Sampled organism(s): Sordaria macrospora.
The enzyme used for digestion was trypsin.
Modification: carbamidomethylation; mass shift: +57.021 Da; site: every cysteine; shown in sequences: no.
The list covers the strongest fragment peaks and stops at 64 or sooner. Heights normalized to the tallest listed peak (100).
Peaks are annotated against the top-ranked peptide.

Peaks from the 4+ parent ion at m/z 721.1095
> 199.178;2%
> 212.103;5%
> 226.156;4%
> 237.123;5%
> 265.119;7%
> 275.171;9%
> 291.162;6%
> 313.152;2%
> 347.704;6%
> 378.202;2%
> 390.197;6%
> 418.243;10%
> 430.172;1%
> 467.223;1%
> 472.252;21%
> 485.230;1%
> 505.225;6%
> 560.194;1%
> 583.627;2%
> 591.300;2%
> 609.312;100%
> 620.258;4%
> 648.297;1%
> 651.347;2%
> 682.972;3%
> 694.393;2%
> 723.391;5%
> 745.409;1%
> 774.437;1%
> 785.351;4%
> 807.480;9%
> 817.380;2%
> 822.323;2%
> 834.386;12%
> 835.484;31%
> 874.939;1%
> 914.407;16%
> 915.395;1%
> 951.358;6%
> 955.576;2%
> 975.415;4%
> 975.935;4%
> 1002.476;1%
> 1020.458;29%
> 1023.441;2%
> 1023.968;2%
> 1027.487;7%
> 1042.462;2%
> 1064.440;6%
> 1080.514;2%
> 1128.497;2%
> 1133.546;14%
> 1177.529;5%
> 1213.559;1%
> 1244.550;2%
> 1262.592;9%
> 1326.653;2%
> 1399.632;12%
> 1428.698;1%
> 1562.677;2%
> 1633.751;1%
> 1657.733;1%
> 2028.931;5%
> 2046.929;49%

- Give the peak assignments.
  212.103: PN internal
275.171: y(3)
313.152: PNT internal
390.197: y(4)
418.243: b(7)^2+
430.172: YHE internal
467.223: y(12)^3+
472.252: b(4)
505.225: y(5)
583.627: b(15)^3+
591.300: b(5)-H2O
609.312: b(5)
620.258: y(6)
648.297: PNTTAY internal
651.347: b(12)-H2O^2+
807.480: a(7)
817.380: y(14)^2+
834.386: y(8)
835.484: b(7)
874.939: b(15)^2+
1020.458: y(9)
1023.968: y(18)^2+
1080.514: y(19)^2+
1133.546: y(10)
1262.592: y(11)
1399.632: y(12)
1633.751: y(14)
2028.931: y(18)-H2O
2046.929: y(18)

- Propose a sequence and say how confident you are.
  RISDHLLPNTTAYHEIWLTDDDGAK
Confidence: 0.99

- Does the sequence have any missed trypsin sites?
  Missed cleavage count: 1; located after R1.

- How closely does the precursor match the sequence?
  The calculated value is m/z 721.1083, and the resulting error is +1.6 ppm.

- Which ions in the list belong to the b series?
  b4, b5, b7 and b15.

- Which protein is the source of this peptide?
  Sulfite reductase [NADPH] subunit beta (SMACR_07163, A0A8S8ZTY8), residues 1126 to 1150.